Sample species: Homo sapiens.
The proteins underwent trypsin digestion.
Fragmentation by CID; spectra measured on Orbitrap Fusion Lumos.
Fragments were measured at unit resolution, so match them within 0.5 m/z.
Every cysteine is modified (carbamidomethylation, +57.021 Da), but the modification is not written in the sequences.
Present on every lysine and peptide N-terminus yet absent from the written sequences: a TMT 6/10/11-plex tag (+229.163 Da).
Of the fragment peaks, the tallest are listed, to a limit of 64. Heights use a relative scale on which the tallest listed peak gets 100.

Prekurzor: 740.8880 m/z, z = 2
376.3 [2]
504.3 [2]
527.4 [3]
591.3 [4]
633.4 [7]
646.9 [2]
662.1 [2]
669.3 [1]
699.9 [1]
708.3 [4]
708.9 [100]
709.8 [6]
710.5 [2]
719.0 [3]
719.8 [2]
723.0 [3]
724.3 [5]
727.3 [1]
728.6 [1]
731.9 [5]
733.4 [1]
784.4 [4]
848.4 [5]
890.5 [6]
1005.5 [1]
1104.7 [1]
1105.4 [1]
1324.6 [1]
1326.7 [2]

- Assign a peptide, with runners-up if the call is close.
  M(ox)VDAADQEK
Confidence: 99%
Other candidates: none found

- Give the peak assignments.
  y1: 376.3
b3: 591.3
y3: 633.4
precursor-18^2: 731.9
b5: 733.4
b6: 848.4
y6: 890.5

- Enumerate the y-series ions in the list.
  y1, y3 and y6.

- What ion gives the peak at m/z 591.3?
  Identity of m/z 591.3: b3 - the first 3 residues (MVD), charge 1+.

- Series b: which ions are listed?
  b3, b5 and b6.